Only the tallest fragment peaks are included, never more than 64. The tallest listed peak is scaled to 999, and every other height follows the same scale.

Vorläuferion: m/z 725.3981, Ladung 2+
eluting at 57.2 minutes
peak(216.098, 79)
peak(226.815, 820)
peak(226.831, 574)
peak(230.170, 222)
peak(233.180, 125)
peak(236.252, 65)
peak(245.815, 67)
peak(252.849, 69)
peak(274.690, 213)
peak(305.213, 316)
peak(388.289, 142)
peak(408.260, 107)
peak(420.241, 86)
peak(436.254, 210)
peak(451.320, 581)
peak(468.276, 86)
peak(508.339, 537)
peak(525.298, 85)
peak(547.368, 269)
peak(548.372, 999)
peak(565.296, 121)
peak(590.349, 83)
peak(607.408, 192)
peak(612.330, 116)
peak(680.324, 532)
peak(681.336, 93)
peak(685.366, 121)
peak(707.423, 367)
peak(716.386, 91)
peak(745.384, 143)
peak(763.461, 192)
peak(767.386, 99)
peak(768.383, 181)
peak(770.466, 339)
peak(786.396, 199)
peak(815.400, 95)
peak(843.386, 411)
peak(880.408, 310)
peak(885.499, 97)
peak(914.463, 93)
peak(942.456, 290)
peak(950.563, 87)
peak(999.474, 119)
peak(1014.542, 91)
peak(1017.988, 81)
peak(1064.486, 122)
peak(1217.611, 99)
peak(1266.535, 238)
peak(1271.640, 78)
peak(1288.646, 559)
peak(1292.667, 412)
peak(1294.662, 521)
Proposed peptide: [TMTpro]-MEDYVGK[TMTpro] (firm, 99%)
Modifications: a TMTpro tag on the N-terminus and a TMTpro tag on K7
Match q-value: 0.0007
From protein: Uncharacterized protein (Bd3025, Q6MIX0)
Species: Bdellovibrio bacteriovorus
Precursor neutral mass: 1448.782 Da
Residues the ladder does not order: none
Fragment matches:
305.213 → intact tag
408.260 → a1
436.254 → b1
451.320 → y1
508.339 → y2
565.296 → b2
607.408 → y3
680.324 → b3
716.386 → p-H2O^2
770.466 → y4
843.386 → b4
885.499 → y5
914.463 → a5
942.456 → b5
999.474 → b6
1014.542 → y6
Likely also present: [TMTpro]-YGSSSYDSDFGGTPK[TMTpro] [z=3] - b2 525.298, y2 548.372, b3 612.330, y5 763.461, b5 786.396, b7 1064.486, b9 1266.535

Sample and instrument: The sample is from Bdellovibrio bacteriovorus HD100. The sample: strain: HD100 and K-12 MG1655; material: cell pellet; genotype: wild type; medium: Ca/HEPES buffer. Digestion enzyme: trypsin. Instrument of acquisition: Orbitrap Fusion Lumos.